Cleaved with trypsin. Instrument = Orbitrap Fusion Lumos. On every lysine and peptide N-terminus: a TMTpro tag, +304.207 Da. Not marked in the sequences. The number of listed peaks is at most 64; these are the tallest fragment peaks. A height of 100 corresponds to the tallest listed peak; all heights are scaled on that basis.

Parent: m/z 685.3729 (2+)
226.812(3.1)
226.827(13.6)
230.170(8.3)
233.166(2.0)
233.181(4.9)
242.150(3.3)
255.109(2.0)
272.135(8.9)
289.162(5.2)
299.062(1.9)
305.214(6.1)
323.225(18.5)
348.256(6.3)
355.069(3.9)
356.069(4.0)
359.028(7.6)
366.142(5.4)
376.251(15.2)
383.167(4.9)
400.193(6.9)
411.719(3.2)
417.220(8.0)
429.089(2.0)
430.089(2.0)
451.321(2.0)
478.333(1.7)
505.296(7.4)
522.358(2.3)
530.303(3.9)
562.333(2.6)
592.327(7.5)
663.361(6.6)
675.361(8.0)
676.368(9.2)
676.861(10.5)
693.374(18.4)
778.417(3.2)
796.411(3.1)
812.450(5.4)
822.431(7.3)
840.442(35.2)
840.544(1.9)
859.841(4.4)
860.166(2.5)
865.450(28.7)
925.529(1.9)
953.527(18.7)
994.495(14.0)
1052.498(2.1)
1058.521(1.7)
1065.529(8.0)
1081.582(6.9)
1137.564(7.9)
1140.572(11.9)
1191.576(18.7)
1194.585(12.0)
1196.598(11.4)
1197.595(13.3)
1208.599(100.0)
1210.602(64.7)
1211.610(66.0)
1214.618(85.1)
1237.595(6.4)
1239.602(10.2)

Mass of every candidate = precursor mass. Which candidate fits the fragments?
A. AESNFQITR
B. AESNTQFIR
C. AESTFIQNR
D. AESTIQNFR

C, that is, AESTFIQNR.

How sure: very high, 99%
Explained peaks:
ion	m/z
b5	840.44
y7	865.45
b6	953.53
b4	693.37
b1	376.25
y8	994.50
parent-17^2	676.86
parent-18^2	676.37
y2-17	272.14
b4-18	675.36
y3	417.22
b3	592.33
b2	505.30
b5-18	822.43
b7	1081.58
y3-17	400.19
a1	348.26
whole tag	305.21
a5	812.45
y2	289.16
y4	530.30
y6	778.42
a6	925.53